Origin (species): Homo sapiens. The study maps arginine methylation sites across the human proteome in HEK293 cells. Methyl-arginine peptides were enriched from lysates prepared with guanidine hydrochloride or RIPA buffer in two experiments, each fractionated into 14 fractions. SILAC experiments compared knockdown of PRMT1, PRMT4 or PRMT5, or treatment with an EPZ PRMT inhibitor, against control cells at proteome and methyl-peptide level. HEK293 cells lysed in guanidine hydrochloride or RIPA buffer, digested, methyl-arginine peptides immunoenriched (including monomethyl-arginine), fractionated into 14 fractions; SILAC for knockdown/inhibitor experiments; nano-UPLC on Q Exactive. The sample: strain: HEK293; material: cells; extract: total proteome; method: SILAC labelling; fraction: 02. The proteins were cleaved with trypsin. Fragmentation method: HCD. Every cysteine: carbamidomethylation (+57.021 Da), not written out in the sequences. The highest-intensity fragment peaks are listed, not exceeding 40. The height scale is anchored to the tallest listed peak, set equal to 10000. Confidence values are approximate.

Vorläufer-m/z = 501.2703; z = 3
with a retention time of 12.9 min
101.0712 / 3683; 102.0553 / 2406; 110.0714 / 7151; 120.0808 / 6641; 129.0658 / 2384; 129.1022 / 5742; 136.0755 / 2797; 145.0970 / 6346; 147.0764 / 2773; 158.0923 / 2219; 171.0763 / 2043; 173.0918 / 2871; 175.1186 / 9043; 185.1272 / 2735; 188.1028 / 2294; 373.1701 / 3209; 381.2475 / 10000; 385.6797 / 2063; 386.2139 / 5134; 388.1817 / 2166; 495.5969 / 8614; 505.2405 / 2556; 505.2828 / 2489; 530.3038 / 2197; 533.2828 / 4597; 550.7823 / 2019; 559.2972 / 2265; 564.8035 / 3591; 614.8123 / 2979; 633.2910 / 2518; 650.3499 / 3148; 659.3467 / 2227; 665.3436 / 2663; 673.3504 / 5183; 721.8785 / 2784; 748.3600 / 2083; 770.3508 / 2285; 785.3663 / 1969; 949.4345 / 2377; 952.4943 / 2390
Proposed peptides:
1) RTQFPGREQQVR (99%)
PTMs: none
Molecular formula: C63H104N24O19
Monoisotopic mass: 1500.7910 Da
Precursor mass error: -1.3 ppm
Share of listed intensity explained: 41%
Backbone bonds with an ion: 8 of 11
Protein match: Transmembrane and ubiquitin-like domain-containing protein 1 (TMUB1, Q9BVT8)
Residues: 130-141
Residues whose order the peaks leave open: T2-Q3, P5-R7
Assignments:
m/z 101.0712: Imm-Q
m/z 102.0553: Imm-E
m/z 120.0808: Imm-F
m/z 158.0923: y1-NH3
m/z 175.1186: y1
m/z 386.2139: b3
m/z 495.5969: parent-NH3(3+)
m/z 530.3038: y4
m/z 533.2828: b4
m/z 550.7823: b9(2+)
m/z 614.8123: b10(2+)
m/z 659.3467: y5
m/z 673.3504: y11(2+)
m/z 952.4943: y8-NH3